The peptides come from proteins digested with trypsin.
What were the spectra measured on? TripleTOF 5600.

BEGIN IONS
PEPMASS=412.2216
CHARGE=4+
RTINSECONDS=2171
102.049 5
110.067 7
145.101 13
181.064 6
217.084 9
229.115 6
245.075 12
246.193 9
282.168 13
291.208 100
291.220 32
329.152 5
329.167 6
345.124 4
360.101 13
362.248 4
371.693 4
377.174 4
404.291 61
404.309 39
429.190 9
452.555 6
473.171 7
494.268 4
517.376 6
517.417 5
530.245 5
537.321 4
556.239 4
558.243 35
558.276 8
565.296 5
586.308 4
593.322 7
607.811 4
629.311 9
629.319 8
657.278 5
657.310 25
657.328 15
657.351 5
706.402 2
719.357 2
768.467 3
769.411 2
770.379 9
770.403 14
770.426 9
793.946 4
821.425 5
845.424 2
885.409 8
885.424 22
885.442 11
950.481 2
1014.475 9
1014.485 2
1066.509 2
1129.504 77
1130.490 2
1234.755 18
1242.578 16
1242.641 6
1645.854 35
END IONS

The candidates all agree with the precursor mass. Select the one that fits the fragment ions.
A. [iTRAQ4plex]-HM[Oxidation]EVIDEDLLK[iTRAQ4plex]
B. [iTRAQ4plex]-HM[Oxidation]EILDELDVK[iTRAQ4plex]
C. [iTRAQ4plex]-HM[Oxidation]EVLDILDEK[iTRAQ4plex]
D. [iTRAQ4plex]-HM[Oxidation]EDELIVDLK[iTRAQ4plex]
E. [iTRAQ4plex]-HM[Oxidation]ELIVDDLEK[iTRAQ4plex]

Choice A, [iTRAQ4plex]-HM[Oxidation]EVIDEDLLK[iTRAQ4plex].

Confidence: firm
Fragment ions: 217.084 is int. DE-CO; 245.075 is int. DE; 282.168 is b1+; 291.220 is y1+; 329.167 is b4++; 360.101 is int. DED; 404.291 is y2+; 517.376 is y3+; 530.245 is a3+; 556.239 is b8-H2O++; 558.243 is b3+; 629.319 is a4+; 657.310 is b4+; 706.402 is b5-CH4SO+; 770.403 is b5+; 821.425 is b6-CH4SO+; 885.424 is b6+; 1014.475 is b7+; 1129.504 is b8+; 1242.578 is b9+